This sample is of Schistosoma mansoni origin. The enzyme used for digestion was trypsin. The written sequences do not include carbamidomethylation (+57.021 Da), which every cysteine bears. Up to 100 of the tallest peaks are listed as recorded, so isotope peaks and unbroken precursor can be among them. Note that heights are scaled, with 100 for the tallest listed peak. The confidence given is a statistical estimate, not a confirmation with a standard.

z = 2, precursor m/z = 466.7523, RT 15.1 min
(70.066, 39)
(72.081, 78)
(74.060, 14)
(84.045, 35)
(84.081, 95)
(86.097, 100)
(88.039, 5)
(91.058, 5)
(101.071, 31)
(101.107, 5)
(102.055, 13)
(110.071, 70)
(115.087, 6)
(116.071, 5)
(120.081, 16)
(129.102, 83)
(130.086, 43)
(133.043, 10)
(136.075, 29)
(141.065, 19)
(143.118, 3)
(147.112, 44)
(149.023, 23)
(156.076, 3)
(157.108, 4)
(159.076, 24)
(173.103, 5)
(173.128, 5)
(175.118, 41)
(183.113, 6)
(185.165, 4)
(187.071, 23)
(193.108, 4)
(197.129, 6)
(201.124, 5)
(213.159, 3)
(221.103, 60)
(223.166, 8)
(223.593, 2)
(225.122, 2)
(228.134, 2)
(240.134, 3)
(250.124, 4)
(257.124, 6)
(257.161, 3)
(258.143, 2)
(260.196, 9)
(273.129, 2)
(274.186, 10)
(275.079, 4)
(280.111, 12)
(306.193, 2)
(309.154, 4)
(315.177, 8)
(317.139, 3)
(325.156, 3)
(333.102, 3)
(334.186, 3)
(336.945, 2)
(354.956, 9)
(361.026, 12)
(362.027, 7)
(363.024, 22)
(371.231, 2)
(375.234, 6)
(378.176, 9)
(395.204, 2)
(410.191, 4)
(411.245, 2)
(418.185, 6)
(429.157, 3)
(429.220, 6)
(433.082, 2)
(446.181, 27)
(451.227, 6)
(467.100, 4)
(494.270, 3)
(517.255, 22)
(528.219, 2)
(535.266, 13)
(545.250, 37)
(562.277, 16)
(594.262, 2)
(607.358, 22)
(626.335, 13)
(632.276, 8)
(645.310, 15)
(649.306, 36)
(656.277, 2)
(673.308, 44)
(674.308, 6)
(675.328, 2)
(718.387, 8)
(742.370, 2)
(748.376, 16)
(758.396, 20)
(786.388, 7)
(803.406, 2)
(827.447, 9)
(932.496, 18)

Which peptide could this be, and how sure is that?
RCEVQIK
ID confidence: probable, 95%

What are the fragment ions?
147.112 y1, 260.196 y2, 317.139 b2, 446.181 b3, 545.250 b4, 273.129 b4^2+, 673.308 b5, 786.388 b6, 129.102 y1-18, 130.086 y1-17, 371.231 y3-17, 429.157 b3-17, 528.219 b4-17, 656.277 b5-17, 418.185 a3, 517.255 a4, 645.310 a5, 758.396 a6, 932.496 precursor, 72.081 V immonium, 84.045 E-18 immonium, 84.081 K-17 immonium, 86.097 L/I immonium, 101.071 Q immonium, 101.107 K immonium, 102.055 E immonium, 133.043 C(cam) immonium, 674.308 b5 isotope
Apparently also in the isolation window: GEVNCTVR (2+), giving 175.118 y1, 187.071 b2, 274.186 y2, 375.234 y3, 535.266 y4, 649.306 y5, 748.376 y6